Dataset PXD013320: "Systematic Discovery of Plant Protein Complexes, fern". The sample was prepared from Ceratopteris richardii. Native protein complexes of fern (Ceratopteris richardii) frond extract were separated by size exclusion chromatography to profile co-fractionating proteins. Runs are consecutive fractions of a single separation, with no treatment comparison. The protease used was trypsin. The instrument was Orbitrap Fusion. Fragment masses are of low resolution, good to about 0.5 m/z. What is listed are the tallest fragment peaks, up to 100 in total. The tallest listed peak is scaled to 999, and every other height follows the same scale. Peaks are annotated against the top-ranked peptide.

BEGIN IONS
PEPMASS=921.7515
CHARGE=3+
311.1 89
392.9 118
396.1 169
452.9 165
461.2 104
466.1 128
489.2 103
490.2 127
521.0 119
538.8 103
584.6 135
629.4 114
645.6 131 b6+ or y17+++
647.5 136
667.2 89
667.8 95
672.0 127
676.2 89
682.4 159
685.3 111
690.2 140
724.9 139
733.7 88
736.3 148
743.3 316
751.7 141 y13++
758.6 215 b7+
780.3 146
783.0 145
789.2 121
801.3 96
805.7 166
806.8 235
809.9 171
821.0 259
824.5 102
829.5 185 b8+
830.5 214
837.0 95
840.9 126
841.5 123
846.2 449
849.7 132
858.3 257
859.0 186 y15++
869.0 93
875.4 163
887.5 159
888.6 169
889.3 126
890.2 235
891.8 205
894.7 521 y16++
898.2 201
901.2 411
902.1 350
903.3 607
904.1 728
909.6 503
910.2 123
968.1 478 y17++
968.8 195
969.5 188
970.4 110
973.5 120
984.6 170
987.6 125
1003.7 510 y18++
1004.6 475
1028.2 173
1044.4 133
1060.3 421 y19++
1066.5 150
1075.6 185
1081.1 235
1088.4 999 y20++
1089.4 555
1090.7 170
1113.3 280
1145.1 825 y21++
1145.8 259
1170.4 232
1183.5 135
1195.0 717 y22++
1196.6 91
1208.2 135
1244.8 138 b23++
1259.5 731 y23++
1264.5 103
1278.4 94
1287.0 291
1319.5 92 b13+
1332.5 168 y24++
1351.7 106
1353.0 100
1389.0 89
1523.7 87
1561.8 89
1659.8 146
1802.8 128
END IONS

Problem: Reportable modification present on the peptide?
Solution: Reportable modification: yes; oxidation on M9.

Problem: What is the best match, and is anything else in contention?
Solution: VFEVLGLAM(+15.99)ASQGDHQSANEEEEEK - 99%

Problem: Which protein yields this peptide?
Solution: Histidine kinase/HSP90-like ATPase domain-containing protein (KP509_31G021500, A0A8T2QW36), residues 759 to 783.

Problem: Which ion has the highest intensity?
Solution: At m/z 1088.4 the ion is y20++, which denotes the last 20 residues (GLAMASQGDHQSANEEEEEK), charge 2+.

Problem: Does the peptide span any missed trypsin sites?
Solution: No.